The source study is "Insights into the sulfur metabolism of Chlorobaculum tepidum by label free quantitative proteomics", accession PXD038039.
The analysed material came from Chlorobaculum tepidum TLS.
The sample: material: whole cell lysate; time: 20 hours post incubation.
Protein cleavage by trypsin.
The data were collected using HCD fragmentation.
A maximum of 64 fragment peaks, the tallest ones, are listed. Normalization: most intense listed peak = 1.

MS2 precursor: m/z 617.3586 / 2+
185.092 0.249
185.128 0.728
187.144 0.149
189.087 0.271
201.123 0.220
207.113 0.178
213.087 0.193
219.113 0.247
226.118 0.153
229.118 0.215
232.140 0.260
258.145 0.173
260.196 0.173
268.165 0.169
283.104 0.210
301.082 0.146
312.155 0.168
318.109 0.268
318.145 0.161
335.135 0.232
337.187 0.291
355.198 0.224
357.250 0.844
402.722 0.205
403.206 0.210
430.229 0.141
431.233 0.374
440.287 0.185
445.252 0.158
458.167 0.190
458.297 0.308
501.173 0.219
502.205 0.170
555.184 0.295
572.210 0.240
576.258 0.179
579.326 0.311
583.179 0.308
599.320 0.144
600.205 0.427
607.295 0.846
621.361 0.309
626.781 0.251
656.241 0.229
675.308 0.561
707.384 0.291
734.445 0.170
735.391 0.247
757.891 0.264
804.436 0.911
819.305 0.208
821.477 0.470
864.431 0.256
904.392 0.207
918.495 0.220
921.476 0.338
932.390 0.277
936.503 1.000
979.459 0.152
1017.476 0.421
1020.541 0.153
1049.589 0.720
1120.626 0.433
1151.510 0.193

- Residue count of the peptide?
  Length: 11 residues.

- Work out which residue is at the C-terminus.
  K = lysine.

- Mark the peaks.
  * 260.196 = y2 +IK
* 357.250 = y3 +P
* 458.297 = y4 +T
* 621.361 = y5 +Y
* 734.445 = y6 +I
* 821.477 = y7 +S
* 936.503 = y8 +D
* 1049.589 = y9 +I
* 1120.626 = y10 +A
* 185.128 = b2 +IA
* 440.287 = y4-H2O
* 918.495 = y8-H2O

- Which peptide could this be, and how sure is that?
  IAIDSIYTPIK
Probability correct: 0.99
Could also be: nothing close

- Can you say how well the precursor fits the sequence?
  With a calculated m/z of 617.3581, the error comes to +0.8 ppm.

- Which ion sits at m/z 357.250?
  m/z 357.250, ion y3, the last 3 residues (PIK), charge 1+.

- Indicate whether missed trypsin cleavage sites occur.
  No, none.